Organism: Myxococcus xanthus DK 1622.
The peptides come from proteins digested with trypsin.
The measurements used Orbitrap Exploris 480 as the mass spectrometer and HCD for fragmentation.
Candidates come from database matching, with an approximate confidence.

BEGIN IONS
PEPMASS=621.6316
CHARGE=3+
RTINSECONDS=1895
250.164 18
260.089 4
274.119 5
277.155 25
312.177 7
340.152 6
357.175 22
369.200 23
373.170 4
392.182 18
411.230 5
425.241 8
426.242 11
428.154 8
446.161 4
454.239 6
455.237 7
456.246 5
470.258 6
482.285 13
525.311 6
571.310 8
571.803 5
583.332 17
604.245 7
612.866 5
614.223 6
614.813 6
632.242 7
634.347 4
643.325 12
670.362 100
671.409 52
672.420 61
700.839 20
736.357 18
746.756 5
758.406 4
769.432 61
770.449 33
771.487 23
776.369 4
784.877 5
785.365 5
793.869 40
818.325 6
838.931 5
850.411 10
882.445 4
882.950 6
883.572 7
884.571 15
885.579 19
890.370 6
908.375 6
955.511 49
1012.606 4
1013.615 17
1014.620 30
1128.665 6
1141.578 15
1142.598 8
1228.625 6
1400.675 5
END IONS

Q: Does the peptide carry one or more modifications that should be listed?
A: Yes, deamidation on N5.

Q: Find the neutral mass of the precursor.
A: 1861.873 Da, found by subtracting 1.00728 from the m/z and multiplying the difference by 3.

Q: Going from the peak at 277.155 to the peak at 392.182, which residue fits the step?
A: Gap 115.027: aspartate (D), residue mass 115.027.

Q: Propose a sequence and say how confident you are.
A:
- YLDAN[+0.9840]GSWWVSTLGHR	very high

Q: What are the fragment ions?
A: 312.177 y2; 369.200 y3; 482.285 y4; 583.332 y5; 670.362 y6; 769.432 y7; 955.511 y8; 1141.578 y9; 1228.625 y10; 614.813 y10²⁺; 643.325 y11²⁺; 1400.675 y12; 700.839 y12²⁺; 736.357 y13²⁺; 793.869 y14²⁺; 850.411 y15²⁺; 277.155 b2; 392.182 b3; 908.375 b8; 785.365 y14-NH3²⁺; 890.370 b8-H2O; 260.089 internal-N[+0.9840]GS; 274.119 internal-SW

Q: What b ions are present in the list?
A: b2, b3 and b8.

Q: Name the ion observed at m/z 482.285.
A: m/z 482.285 = y4; the last 4 residues (LGHR), charge 1+.

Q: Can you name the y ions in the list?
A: y2, y3, y4, y5, y6, y7, y8, y9, y10, y11, y12, y13, y14 and y15.

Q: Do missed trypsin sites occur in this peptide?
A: Zero missed sites.